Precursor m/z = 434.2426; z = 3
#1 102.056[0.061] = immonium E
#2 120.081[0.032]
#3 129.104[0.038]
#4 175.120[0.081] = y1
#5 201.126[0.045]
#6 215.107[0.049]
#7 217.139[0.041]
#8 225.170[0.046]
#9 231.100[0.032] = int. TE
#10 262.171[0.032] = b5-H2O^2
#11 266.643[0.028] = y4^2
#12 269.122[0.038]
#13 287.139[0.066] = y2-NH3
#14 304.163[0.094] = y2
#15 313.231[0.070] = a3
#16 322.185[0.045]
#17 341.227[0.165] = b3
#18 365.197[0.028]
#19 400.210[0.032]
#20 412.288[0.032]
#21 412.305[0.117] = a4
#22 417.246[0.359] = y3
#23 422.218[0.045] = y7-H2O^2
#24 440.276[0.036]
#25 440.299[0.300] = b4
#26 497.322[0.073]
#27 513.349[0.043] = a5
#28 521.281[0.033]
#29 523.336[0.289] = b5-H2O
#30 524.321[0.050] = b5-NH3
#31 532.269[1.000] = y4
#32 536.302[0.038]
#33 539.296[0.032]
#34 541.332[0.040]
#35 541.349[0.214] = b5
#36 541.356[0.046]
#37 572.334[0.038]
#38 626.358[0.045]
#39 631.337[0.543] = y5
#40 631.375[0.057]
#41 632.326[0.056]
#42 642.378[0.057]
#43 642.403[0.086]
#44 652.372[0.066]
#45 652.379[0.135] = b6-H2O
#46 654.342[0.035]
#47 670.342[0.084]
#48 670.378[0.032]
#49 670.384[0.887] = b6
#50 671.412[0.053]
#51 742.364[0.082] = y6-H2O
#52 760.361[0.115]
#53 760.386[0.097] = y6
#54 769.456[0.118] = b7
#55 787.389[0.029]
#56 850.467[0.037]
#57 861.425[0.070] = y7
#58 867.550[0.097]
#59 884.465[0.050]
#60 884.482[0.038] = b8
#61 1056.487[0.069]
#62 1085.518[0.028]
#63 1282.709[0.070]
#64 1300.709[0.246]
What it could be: {"RLAVTEVDLER": "near certain, 99%"}
Modified residues: none; Elemental formula: C55H97N17O19; Precursor error: -6.7 ppm; Explained intensity: 71%; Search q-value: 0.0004; Neutral mass: 1299.706 Da; Stretches of unproven order: R1-A3

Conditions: Sample origin: Taenia hydatigena. Proteins were subjected to digestion with trypsin. The peptides were measured on TripleTOF 5600.